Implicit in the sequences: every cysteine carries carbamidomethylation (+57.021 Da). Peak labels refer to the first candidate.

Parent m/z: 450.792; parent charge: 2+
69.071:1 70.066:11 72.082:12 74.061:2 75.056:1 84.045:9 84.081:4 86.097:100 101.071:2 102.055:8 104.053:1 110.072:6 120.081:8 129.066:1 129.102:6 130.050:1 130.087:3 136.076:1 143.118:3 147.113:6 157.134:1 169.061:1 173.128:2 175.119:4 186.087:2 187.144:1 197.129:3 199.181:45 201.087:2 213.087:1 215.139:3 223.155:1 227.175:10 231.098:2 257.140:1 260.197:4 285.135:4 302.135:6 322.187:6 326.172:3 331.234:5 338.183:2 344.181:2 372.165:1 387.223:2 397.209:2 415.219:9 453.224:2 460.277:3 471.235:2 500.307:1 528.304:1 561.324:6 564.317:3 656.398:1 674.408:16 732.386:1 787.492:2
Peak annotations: y1 +K (147.113), y2 +I (260.197), y3 +A (331.234), y4 +E (460.277), y5 +T (561.324), y6 +L (674.408), y7 +I (787.492), b2 +LI (227.175), y1-H2O (129.102), y1-NH3 (130.087), y6-H2O (656.398), a2 (199.181), int. LT-CO (187.144), int. LT-H2O (197.129), int. EA (201.087), int. TE-H2O (213.087), int. LT (215.139), int. TE (231.098), int. TEA (302.135), int. LTE-H2O (326.172), int. LTE (344.181), int. LTEA (415.219), imm T (74.061), imm E-H2O (84.045), imm K-NH3 (84.081), imm L/I (86.097), imm E (102.055)
Best candidate: LILTEAIK - 0.99
PTMs: none; Chemical formula: C42H77N9O12; Calculated mass: 899.5692 Da; Bonds covered: 7 of 7

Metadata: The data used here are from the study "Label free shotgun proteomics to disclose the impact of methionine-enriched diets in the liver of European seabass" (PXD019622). Taxonomy: Dicentrarchus labrax. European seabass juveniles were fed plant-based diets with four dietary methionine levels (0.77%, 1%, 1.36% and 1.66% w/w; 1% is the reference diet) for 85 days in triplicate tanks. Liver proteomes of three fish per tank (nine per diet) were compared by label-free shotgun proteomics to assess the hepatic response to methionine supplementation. Recorded for this sample: material: liver; time: 85 days of feeding. The proteins underwent trypsin digestion. Note that the instrument was Q Exactive.